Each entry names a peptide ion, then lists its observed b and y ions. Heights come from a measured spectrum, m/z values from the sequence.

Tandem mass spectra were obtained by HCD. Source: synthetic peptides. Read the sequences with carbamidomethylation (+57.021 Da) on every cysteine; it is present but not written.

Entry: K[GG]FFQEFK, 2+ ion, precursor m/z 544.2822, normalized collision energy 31
147.113 : 300 (y1)
294.181 : 500 (y2)
390.214 : 130 (b2)
423.224 : 190 (y3)
537.282 : 140 (b3)
551.282 : 190 (y4)
665.341 : 40 (b4)
698.351 : 999 (y5)
794.383 : 110 (b5)
845.419 : 639 (y6)
941.452 : 50 (b6)

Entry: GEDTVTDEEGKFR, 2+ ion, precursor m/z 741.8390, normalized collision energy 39
175.119 : 350 (y1)
187.071 : 809 (b2)
302.098 : 390 (b3)
322.187 : 190 (y2)
383.198 : 20 (y6++)
403.146 : 370 (b4)
440.712 : 30 (y7++)
450.282 : 70 (y3)
491.235 : 70 (y8++)
502.214 : 20 (b5)
507.304 : 519 (y4)
540.770 : 10 (y9++)
591.293 : 20 (y10++)
636.346 : 290 (y5)
765.389 : 549 (y6)
880.416 : 350 (y7)
981.464 : 999 (y8)
1080.532 : 250 (y9)
1181.580 : 80 (y10)
1296.607 : 70 (y11)

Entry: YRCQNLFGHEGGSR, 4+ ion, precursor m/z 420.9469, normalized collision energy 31
175.119 : 120 (y1)
240.605 : 30 (b3++)
262.151 : 30 (y2)
282.800 : 20 (y8+++)
304.634 : 40 (b4++)
319.172 : 70 (y3)
320.172 : 180 (b2)
320.495 : 20 (y9+++)
321.651 : 889 (y6++)
350.162 : 889 (y7++)
361.656 : 70 (b5++)
376.194 : 749 (y4)
418.198 : 40 (b6++)
423.696 : 939 (y8++)
480.238 : 160 (y9++)
505.237 : 999 (y5)
506.572 : 50 (y13+++)
520.243 : 40 (b8++)
537.260 : 40 (y10++)
608.261 : 230 (b4)
642.295 : 140 (y6)
681.304 : 20 (y12++)
699.317 : 400 (y7)
710.315 : 10 (b12++)
722.304 : 400 (b5)
835.388 : 20 (b6)
846.385 : 110 (y8)

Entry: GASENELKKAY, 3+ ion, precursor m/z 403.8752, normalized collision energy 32
129.066 : 599 (b2)
182.081 : 999 (y1)
216.098 : 230 (b3)
253.118 : 320 (y2)
311.700 : 110 (y5++)
376.221 : 80 (y6++)
381.213 : 599 (y3)
433.243 : 400 (y7++)
497.764 : 270 (y8++)
509.308 : 440 (y4)
514.772 : 60 (b10++)
541.280 : 669 (y9++)
622.392 : 320 (y5)
751.435 : 190 (y6)
865.478 : 340 (y7)